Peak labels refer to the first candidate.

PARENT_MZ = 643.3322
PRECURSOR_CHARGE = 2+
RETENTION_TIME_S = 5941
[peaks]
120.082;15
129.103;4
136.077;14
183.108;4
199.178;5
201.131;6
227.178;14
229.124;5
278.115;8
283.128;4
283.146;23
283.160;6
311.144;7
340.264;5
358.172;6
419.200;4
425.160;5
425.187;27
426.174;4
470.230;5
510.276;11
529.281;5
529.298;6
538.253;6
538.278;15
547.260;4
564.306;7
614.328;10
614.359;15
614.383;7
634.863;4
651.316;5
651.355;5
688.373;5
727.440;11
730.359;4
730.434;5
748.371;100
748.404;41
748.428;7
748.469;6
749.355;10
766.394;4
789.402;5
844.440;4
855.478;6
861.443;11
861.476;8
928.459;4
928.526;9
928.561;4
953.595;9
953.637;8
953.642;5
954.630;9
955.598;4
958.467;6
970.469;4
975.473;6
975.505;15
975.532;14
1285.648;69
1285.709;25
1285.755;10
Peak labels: y4+ (564.306), y5+ (651.316), y6+ (748.371), y7+ (861.443), y8+ (975.505), b2+ (311.144), b3+ (425.187), b4+ (538.278), y4-NH3+ (547.260), y6-H2O+ (730.359), y7-NH3+ (844.440), y8-NH3+ (958.467), a2+ (283.146), a4+ (510.276), precursor+ (1285.648), Imm-F (120.082), Imm-Y (136.077)
Hits:
1) FYNLPSNQFR: 0.99
Modifications: none
Elemental formula: C60H84N16O16
Mass error: +19.2 ppm
From protein: Neutrophil collagenase (Mmp8, O70138)
Species: Mus musculus
Measured neutral mass: 1284.650 Da
Order not shown by the fragments: F1-Y2, N7-R10

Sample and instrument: organism=Mus musculus. Sample details: material: bone marrow Mac1+ Gr1+ cells; genotype: wild type (Mx-cre;Calr+/+). Cleavage enzyme: trypsin. Which instrument? TripleTOF 5600.